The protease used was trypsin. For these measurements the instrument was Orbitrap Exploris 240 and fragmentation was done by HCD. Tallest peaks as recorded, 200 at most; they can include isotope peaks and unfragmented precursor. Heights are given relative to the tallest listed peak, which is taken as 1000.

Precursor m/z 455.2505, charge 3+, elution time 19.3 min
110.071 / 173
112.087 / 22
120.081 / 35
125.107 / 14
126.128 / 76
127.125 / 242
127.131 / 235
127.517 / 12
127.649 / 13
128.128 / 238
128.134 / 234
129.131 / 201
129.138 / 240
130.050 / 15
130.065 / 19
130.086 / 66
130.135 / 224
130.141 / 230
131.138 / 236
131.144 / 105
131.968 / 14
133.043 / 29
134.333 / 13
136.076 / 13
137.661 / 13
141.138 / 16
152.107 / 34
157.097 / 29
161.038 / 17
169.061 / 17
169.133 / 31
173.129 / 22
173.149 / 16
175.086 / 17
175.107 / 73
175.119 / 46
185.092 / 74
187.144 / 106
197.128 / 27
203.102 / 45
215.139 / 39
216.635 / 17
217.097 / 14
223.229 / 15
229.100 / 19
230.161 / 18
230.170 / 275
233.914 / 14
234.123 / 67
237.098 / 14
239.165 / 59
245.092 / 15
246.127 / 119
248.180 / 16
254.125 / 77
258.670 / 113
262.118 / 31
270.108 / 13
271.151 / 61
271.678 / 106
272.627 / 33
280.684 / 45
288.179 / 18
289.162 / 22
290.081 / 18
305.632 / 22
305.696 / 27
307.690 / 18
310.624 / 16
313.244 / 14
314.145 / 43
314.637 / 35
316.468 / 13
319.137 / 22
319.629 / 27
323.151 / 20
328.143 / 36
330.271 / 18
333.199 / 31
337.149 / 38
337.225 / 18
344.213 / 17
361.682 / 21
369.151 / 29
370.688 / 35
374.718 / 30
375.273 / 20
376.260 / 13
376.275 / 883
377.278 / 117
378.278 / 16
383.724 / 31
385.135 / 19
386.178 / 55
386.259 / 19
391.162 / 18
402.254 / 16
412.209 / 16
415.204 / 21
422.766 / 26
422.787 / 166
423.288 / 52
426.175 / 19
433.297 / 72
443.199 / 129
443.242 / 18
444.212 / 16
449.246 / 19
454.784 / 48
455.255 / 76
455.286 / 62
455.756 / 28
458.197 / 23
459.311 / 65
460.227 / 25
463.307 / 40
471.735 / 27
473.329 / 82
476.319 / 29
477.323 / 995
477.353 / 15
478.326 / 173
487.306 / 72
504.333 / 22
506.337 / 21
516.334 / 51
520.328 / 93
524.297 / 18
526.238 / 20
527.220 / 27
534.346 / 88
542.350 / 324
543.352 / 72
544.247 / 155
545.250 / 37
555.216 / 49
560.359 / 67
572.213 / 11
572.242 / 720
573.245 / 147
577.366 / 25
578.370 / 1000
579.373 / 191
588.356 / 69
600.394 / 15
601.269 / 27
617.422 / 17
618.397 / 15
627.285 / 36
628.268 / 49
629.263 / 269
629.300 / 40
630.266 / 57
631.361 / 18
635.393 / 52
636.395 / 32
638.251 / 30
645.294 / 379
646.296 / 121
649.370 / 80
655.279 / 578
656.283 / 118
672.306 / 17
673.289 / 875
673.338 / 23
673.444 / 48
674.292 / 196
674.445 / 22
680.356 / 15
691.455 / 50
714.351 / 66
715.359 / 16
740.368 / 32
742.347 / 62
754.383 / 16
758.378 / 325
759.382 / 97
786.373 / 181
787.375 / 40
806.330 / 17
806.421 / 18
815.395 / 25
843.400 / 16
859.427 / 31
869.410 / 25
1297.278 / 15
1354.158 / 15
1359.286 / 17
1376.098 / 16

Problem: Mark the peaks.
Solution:
- 112.09: imm(R-NH3)
- 126.13: reporter ion
- 127.13: reporter ion
- 127.13: reporter ion
- 128.13: reporter ion
- 128.13: reporter ion
- 129.13: reporter ion
- 129.14: reporter ion
- 130.14: reporter ion
- 130.14: reporter ion
- 131.14: reporter ion
- 131.14: reporter ion
- 175.11: internal TT-CO
- 185.09: internal TT-H2O
- 187.14: internal TL-CO
- 197.13: internal TL-H2O
- 203.10: internal TT
- 215.14: internal TL
- 230.16: y2-H2O++
- 230.17: cleaved tag
- 239.17: y2++
- 254.13: b2-NH3
- 271.15: b2
- 280.68: y3-H2O++
- 328.14: b6-H2O++
- 337.15: b6++
- 337.23: y4-H2O++
- 369.15: b3-NH3
- 376.28: y1
- 377.28: y1 13C
- 378.28: y1 13C2
- 386.18: b3
- 415.20: a4
- 426.18: b4-NH3
- 443.20: b4
- 444.21: b8++
- 449.25: parent-H2O+++
- 458.20: internal RDGE
- 459.31: y2-H2O
- 477.32: y2
- 478.33: y2 13C
- 544.25: a5
- 545.25: a5 13C
- 555.22: b5-NH3
- 560.36: y3-H2O
- 572.24: b5
- 573.25: b5 13C
- 578.37: y3
- 579.37: y3 13C
- 645.29: a6
- 646.30: a6 13C
- 655.28: b6-H2O
- 656.28: b6-H2O 13C
- 673.29: b6
- 673.44: y4-H2O
- 674.29: b6 13C
- 674.45: y4-H2O 13C
- 691.46: y4
- 758.38: a7
- 759.38: a7 13C
- 786.37: b7
- 787.38: b7 13C
- 869.41: b8-H2O

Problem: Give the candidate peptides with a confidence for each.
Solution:
- NRDGETLTTK[TMT6plex] (99%)

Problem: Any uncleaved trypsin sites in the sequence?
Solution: 1 skipped, after R2.

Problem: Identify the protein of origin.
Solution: Adrenodoxin, mitochondrial (Fdx1, P46656), residues 77 to 86.